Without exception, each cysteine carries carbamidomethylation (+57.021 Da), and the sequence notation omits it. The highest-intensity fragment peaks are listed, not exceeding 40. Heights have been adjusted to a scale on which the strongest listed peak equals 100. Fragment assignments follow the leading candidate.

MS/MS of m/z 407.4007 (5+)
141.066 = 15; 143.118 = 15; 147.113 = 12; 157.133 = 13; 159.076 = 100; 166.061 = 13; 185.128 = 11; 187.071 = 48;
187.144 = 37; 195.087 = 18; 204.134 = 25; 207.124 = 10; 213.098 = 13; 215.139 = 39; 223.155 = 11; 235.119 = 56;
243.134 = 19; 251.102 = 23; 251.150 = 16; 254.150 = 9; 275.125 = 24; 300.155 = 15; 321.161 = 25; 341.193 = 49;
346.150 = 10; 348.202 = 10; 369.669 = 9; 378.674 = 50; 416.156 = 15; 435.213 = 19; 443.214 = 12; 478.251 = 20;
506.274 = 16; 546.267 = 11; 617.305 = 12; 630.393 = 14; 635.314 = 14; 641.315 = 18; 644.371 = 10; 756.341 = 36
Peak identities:
- 147.113: y1
- 157.133: internal AL-CO
- 159.076: a2
- 185.128: internal AL
- 187.071: b2
- 187.144: internal TL-CO
- 195.087: internal HG
- 204.134: y2
- 207.124: internal PH-CO
- 215.139: internal TL
- 223.155: internal HI-CO
- 235.119: internal PH
- 243.134: internal LE
- 251.150: internal HI
- 275.125: internal HH
- 300.155: b3
- 321.161: y5(2+)
- 341.193: y3
- 348.202: internal PHI
- 369.669: y6-H2O(2+)
- 378.674: y6(2+)
- 416.156: internal DYH
- 435.213: y7(2+)
- 478.251: y4
- 506.274: internal PHISA
- 635.314: internal PHISAE
- 641.315: y5
- 756.341: y6
Putative peptide: DALEPHISAETLDYHHGK 0.99
Theoretical neutral mass: 2031.9650 Da
Backbone bonds with an ion: 9 of 17
Protein match: Superoxide dismutase (sodB, B6ENP9)
Location: 13-30
Taxon: Aliivibrio salmonicida
Measured neutral mass: 2031.967 Da

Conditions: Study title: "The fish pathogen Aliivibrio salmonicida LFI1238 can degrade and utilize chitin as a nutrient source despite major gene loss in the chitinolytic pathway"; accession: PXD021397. The sample derives from Aliivibrio salmonicida LFI1238. Sample details: strain: LFI1238; medium: minimal medium with 1% beta-chitin as sole carbon source; time: mid-exponential phase. The protease used was trypsin. Tandem mass spectra were obtained on Q Exactive by means of HCD fragmentation.